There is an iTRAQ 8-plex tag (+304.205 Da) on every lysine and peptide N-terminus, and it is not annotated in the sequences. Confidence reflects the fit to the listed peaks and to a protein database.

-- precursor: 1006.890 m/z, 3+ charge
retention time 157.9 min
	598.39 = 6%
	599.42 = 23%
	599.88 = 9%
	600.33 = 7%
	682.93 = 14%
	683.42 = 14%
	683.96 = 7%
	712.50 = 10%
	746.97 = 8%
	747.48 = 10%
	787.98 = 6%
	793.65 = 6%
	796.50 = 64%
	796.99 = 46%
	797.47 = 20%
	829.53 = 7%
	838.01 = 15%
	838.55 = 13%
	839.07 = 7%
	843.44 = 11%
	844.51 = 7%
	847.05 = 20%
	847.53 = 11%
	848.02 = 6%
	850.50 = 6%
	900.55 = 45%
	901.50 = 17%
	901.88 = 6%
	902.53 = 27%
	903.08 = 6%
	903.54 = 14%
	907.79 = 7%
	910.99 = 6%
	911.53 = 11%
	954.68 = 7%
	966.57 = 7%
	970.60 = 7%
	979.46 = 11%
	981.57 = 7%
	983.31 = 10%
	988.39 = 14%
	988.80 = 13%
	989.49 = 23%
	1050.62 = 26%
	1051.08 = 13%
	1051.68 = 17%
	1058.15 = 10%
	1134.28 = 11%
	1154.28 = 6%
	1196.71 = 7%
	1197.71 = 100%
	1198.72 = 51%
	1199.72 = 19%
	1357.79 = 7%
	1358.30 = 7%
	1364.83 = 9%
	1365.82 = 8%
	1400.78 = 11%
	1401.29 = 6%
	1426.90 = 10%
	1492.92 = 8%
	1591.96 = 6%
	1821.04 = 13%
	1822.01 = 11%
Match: LLDFGSLSNLQVTQPTVGMNFK selected as M+1
Confidence in the match: highly likely
Not ruled out: none close
Modified residues: only the fixed ones
Intensity explained: 55%
Marked peaks:
	598.39 = 6% "y2"
	599.42 = 23% "y8++"
	599.88 = 9% "?"
	600.33 = 7% "?"
	682.93 = 14% "b10++"
	683.42 = 14% "?"
	683.96 = 7% "?"
	712.50 = 10% "y3"
	746.97 = 8% "b11++"
	747.48 = 10% "?"
	787.98 = 6% "?"
	793.65 = 6% "b4"
	796.50 = 64% "b12++"
	796.99 = 46% "?"
	797.47 = 20% "?"
	829.53 = 7% "?"
	838.01 = 15% "b13-H2O++"
	838.55 = 13% "?"
	839.07 = 7% "?"
	843.44 = 11% "y4"
	844.51 = 7% "y4 13C"
	847.05 = 20% "b13++"
	847.53 = 11% "?"
	848.02 = 6% "?"
	850.50 = 6% "b5"
	900.55 = 45% "y5"
	901.50 = 17% "y5 13C"
	901.88 = 6% "?"
	902.53 = 27% "?"
	903.08 = 6% "?"
	903.54 = 14% "?"
	907.79 = 7% "?"
	910.99 = 6% "b14++"
	911.53 = 11% "?"
	954.68 = 7% "?"
	966.57 = 7% "?"
	970.60 = 7% "?"
	979.46 = 11% "?"
	981.57 = 7% "y6-H2O"
	983.31 = 10% "?"
	988.39 = 14% "?"
	988.80 = 13% "?"
	989.49 = 23% "?"
	1050.62 = 26% "b7"
	1051.08 = 13% "b17-H2O++ or b17-NH3++"
	1051.68 = 17% "?"
	1058.15 = 10% "?"
	1134.28 = 11% "?"
	1154.28 = 6% "?"
	1196.71 = 7% "?"
	1197.71 = 100% "y8"
	1198.72 = 51% "y8 13C"
	1199.72 = 19% "?"
	1357.79 = 7% "?"
	1358.30 = 7% "?"
	1364.83 = 9% "b10"
	1365.82 = 8% "b10 13C"
	1400.78 = 11% "?"
	1401.29 = 6% "?"
	1426.90 = 10% "y10"
	1492.92 = 8% "b11"
	1591.96 = 6% "b12"
	1821.04 = 13% "b14"
	1822.01 = 11% "b14 13C"

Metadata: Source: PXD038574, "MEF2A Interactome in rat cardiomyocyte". In terms of species, the sample is from Rattus norvegicus. Sample details: strain: Sprague Dawley; material: primary neonatal cardiomyocytes; treatment: anti-Flag immunoprecipitation; medium: DMEM/F12 with 10% fetal bovine serum; mixed conditions: 3 Flag-MEF2A transfected and 3 non-transfected control IPs. Protein cleavage by trypsin. Note that the data were acquired on Orbitrap Fusion with CID fragmentation. Expect fragment mass errors of up to 0.5 m/z.